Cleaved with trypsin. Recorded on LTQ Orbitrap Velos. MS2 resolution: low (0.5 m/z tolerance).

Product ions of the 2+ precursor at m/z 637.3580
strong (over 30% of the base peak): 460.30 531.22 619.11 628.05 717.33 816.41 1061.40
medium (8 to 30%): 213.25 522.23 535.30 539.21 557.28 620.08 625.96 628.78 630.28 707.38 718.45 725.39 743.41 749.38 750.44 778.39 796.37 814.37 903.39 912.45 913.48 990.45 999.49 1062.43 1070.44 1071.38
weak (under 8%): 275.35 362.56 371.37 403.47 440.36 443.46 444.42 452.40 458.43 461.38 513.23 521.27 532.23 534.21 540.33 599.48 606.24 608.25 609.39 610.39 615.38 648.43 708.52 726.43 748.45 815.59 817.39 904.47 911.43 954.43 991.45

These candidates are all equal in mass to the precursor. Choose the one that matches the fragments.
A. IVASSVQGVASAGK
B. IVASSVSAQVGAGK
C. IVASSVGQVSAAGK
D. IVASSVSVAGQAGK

D, i.e. IVASSVSVAGQAGK. The b and y ions that match come to 17 for A, 15 for B, 15 for C and 19 for D.

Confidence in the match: high, 99%
Peak assignments:
460.30: y5
531.22: y6
630.28: y7
717.33: y8
816.41: y9
903.39: y10
990.45: y11
1061.40: y12
213.25: b2
557.28: b6
743.41: b8
814.37: b9
999.49: b11
1070.44: b12
513.23: y6-H2O
522.23: y12-H2O²⁺
539.21: b6-H2O
725.39: b8-H2O
796.37: b9-H2O
628.05: precursor-H2O²⁺
461.38: y5 13C
532.23: y6 13C
540.33: b6-H2O 13C
718.45: y8 13C
726.43: b8-H2O 13C
817.39: y9 13C
904.47: y10 13C
991.45: y11 13C
1062.43: y12 13C
1071.38: b12 13C